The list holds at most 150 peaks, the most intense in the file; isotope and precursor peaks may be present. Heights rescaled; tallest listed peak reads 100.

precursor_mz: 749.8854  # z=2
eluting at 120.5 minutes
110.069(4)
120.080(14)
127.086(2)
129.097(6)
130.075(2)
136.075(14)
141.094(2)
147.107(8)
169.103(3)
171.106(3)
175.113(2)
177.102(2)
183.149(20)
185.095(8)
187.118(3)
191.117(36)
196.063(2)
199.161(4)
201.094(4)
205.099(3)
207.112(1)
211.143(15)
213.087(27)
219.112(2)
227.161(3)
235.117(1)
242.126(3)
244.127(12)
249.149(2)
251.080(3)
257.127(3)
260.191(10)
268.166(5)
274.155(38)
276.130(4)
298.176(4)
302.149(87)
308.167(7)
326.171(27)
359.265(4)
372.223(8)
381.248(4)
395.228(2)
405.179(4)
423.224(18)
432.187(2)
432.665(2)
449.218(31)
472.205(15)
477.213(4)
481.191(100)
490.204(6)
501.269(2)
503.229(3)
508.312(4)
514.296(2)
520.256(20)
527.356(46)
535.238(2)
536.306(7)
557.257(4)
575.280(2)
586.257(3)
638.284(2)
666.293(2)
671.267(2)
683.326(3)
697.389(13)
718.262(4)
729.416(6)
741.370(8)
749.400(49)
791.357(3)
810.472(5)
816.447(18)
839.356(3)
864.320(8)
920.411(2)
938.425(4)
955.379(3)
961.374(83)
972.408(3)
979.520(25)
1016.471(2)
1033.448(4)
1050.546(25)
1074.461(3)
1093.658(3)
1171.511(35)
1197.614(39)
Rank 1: (+26)-FQFAYSSDPAVLK
Confidence: moderate
Annotated peaks:
302.149 → b2
527.356 → y5
1197.614 → y11
274.155 → a2
449.218 → b3
1050.546 → y10
520.256 → b4
816.447 → y8
136.075 → immonium Y
120.080 → immonium F
741.370 → prec-NH3++
729.416 → y7
268.166 → PAV internal
381.248 → PAVL internal
359.265 → y3
503.229 → b4-NH3
955.379 → b8-NH3
972.408 → b8
432.187 → b3-NH3
666.293 → b5-NH3

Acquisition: Organism of origin: Heligmosomoides polygyrus bakeri. Sample details: material: excretory-secretory products; time: L4 stage (6 days post infection). The sample was digested using trypsin. Run on LTQ Orbitrap Elite.